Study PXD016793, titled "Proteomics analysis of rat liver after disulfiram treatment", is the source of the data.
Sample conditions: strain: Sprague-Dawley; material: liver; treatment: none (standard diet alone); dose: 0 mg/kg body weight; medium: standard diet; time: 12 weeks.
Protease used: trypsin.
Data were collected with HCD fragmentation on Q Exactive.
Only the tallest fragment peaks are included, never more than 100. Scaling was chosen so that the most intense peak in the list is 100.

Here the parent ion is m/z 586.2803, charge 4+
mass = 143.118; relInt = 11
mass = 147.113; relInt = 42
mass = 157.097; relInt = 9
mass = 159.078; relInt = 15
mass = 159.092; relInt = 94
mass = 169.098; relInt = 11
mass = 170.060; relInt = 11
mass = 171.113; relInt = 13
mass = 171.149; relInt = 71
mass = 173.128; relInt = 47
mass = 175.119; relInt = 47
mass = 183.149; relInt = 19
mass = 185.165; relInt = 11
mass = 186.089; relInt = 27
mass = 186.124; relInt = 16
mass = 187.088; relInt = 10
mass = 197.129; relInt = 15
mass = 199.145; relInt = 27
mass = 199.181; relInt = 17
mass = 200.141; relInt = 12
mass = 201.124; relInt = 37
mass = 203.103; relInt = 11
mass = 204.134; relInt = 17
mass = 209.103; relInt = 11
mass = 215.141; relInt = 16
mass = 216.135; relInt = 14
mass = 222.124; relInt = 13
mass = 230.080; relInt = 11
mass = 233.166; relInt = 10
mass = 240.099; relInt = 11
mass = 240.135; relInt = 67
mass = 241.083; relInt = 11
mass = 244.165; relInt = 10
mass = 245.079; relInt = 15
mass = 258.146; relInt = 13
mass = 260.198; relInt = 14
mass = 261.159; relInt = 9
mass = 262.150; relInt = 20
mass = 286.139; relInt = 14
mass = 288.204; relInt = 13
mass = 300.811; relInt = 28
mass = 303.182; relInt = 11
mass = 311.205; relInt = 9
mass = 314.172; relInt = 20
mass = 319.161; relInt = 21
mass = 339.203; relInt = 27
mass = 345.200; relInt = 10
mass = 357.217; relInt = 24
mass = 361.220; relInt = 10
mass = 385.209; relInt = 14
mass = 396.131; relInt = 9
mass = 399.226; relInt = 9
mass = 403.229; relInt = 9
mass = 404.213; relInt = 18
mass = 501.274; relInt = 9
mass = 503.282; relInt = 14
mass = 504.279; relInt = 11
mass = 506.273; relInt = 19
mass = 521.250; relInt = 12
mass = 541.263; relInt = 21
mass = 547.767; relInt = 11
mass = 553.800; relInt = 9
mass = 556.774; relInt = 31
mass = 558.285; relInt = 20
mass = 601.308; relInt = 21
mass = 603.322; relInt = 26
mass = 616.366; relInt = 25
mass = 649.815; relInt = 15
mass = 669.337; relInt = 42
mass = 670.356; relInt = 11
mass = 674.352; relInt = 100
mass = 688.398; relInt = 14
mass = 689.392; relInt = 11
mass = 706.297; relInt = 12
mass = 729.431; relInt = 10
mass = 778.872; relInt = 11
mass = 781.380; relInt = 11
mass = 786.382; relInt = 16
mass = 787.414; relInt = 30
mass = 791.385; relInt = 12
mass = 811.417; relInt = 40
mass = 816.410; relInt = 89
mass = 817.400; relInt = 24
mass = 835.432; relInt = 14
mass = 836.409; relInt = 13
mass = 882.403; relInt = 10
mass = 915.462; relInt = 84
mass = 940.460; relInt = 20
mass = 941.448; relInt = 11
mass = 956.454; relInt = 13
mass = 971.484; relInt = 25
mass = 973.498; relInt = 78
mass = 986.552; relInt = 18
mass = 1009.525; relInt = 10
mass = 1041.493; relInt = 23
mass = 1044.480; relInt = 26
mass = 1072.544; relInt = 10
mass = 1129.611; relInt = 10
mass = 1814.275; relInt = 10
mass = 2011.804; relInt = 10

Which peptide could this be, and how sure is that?
SKLDNLDEEWATEHANQVSR (firm, 99%)

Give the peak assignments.
159.092 Imm-W
175.119 y1
216.135 b2
262.150 y2
311.205 b3-H2O
361.220 y3
521.250 y9++
541.263 b5-NH3
547.767 y10-H2O++
556.774 y10++
558.285 b5
603.322 y5
649.815 y11++
674.352 y6
778.872 y13++
811.417 y7
940.460 y8
1041.493 y9
1044.480 b9

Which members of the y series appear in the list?
y1, y2, y3, y5, y6, y7, y8, y9, y10, y11 and y13.

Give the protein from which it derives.
Protein odr-4 homolog (Odr4, A0A8I6AVP7), residues 62 to 81.

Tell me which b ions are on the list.
b2, b5 and b9.